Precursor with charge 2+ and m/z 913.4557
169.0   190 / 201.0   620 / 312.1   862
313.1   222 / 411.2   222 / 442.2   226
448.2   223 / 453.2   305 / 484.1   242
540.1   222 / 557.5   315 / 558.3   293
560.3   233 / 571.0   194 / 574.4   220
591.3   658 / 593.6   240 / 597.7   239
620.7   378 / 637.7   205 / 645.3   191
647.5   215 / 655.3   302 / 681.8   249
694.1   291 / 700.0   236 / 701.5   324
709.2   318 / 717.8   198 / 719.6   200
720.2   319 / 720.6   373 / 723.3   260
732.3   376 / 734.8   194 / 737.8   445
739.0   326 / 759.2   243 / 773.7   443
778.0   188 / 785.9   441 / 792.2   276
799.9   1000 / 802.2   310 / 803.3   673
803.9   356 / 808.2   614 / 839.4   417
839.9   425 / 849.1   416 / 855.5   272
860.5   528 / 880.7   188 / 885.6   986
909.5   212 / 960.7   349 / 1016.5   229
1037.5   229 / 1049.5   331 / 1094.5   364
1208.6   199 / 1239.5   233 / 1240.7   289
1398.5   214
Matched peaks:
a2: 201.0
b3-H2O: 312.1
b4-H2O: 411.2
y4: 448.2
y12^2: 620.7
y7: 723.3
y16^2: 799.9
y9: 909.5
y10: 1037.5
y12: 1239.5
First choice: DITVSATTQADTSSTLSK, 0.90
PTMs: none
Intensity explained: 20%
Bonds covered: 6 of 17
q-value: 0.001
Protein: Methyl-accepting chemotaxis sensory transducer with GAF sensor (Tery_0715, Q118C6)
Measured neutral mass: 1824.897 Da

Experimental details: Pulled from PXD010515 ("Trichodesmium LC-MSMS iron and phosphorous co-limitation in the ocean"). Sample source (organism): Trichodesmium erythraeum IMS101. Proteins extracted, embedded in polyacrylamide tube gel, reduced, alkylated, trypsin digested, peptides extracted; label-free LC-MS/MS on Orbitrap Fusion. Experimental condition: strain: IMS101. Enzyme: trypsin. Measurements were performed with Orbitrap Fusion as the instrument. Expect fragment mass errors of up to 0.5 m/z.